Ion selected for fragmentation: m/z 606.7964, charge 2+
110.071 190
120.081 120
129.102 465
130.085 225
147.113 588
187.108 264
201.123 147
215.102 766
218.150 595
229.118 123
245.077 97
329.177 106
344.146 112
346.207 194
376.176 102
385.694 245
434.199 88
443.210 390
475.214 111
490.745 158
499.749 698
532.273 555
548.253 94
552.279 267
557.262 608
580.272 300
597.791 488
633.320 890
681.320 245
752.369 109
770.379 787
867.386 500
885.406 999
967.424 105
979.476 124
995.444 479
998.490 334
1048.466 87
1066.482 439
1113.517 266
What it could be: {"VDIDHTGEQAK": "confident"}
Modified residues: none | Molecular formula: C50H81N15O20 | Theoretical neutral mass: 1211.5782 Da | Neutral mass: 1211.578 Da
Marked peaks: 147.11 y1, 218.15 y2, 346.21 y3, 532.27 y5, 633.32 y6, 770.38 y7, 385.69 y7++, 885.41 y8, 998.49 y9, 499.75 y9++, 1113.52 y10, 557.26 y10++, 215.10 b2, 443.21 b4, 580.27 b5, 681.32 b6, 867.39 b8, 434.20 b8++, 995.44 b9, 1066.48 b10, 129.10 y1-H2O, 130.09 y1-NH3, 201.12 y2-NH3, 752.37 y7-H2O, 490.75 y9-H2O++, 548.25 y10-H2O++, 1048.47 b10-H2O, 187.11 a2, 552.28 a5, 597.79 parent-H2O++, 229.12 int. DI, 344.15 int. DID, 110.07 immonium H

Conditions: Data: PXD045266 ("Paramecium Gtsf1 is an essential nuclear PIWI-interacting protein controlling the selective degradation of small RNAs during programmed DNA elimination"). Organism: Paramecium triaurelia. Conditions of this sample: strain: 51; material: whole cells; time: about 1.5 h before onset of autogamy; extract: anti-FLAG immunoprecipitation. Protease for the digest: trypsin. Run on LTQ Orbitrap Elite.